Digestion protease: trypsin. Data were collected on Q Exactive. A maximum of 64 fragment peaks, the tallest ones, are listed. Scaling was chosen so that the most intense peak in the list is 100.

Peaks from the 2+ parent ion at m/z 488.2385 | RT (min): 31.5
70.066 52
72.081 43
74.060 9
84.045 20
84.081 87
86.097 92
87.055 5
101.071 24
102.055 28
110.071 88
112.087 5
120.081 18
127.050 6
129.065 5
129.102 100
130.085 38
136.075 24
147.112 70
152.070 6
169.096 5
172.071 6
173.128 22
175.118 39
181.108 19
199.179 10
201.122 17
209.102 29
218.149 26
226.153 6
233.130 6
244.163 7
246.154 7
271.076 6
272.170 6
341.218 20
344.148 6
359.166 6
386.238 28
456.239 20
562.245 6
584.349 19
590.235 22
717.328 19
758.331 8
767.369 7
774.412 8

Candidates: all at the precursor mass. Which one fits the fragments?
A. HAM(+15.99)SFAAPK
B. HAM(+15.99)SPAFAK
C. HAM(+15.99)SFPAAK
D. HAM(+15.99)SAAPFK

Answer: C

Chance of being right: 99%
Peaks accounted for: imm(P) 70.066 | imm(K-NH3) 84.081 | imm(H) 110.071 | imm(F) 120.081 | y1-H2O 129.102 | y1-NH3 130.085 | y1 147.112 | a2 181.108 | y2-NH3 201.122 | b2 209.102 | y2 218.149 | b6 2+ 344.148 | y4 386.238 | precursor-CH4SO 2+ 456.239 | a5 562.245 | b5 590.235 | b7 758.331 | y7 767.369 | y8-CH4SO 774.412